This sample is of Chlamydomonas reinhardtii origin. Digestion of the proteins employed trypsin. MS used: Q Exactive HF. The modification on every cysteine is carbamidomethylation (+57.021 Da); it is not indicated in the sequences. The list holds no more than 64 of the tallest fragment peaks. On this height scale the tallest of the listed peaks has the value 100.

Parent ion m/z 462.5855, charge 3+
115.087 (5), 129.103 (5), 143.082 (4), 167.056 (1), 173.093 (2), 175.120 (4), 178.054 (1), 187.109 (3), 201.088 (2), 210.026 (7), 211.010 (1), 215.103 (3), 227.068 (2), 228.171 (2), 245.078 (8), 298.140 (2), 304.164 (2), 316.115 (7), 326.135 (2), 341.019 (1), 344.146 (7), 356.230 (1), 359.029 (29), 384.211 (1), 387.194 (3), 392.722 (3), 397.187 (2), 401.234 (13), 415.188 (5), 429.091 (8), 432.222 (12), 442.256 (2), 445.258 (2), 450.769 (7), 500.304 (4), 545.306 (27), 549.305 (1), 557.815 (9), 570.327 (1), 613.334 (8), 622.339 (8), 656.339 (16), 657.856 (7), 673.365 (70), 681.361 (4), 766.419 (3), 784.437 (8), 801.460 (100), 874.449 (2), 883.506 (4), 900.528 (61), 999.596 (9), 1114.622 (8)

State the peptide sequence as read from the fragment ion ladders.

The neutral mass of the precursor (m/z 462.5855, 3+) is 1384.735 Da.

y series read C-terminus first; origin at water plus a proton (19.018):
y1 175.120: +156.102 = R
y2 304.164: +129.044 = E
y3 432.222: +128.058 = Q
y4 545.306: +113.084 = L/I
y5 673.365: +128.059 = Q
y6 801.460: +128.095 = K
y7 900.528: +99.068 = V
y8 999.596: +99.068 = V
y9 1114.622: +115.026 = D
Going from the last y ion to the whole peptide (MH+): 271.12 = tentatively D + R, order unknown

From these steps alone: {271.12}DVVKQLQER. L stands for leucine or isoleucine, which have the same mass.

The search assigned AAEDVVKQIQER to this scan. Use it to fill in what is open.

AAE accounts for the 271.12 gap (calc. 271.117).
Calculated mass 1384.731 Da; observed 1384.735 Da.

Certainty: very high
Fragment matches:
  175.12 y1+
  304.16 y2+
  432.22 y3+
  545.31 y4+
  673.37 y5+
  801.46 y6+
  401.23 y6++
  900.53 y7+
  450.77 y7++
  999.60 y8+
  500.30 y8++
  1114.62 y9+
  557.82 y9++
  622.34 y10++
  657.86 y11++
  143.08 b2+
  656.34 y5-NH3+
  784.44 y6-NH3+
  392.72 y6-NH3++
  883.51 y7-NH3+
  442.26 y7-NH3++
  549.31 y9-NH3++
  613.33 y10-H2O++
  115.09 a2+
  173.09 internal AE-CO
  187.11 internal DV-CO
  201.09 internal AE
  215.10 internal DV
  227.07 internal ED-H2O
  228.17 internal VK
  245.08 internal ED
  316.12 internal AED
  326.14 internal EDV-H2O
  344.15 internal EDV
  356.23 internal VKQ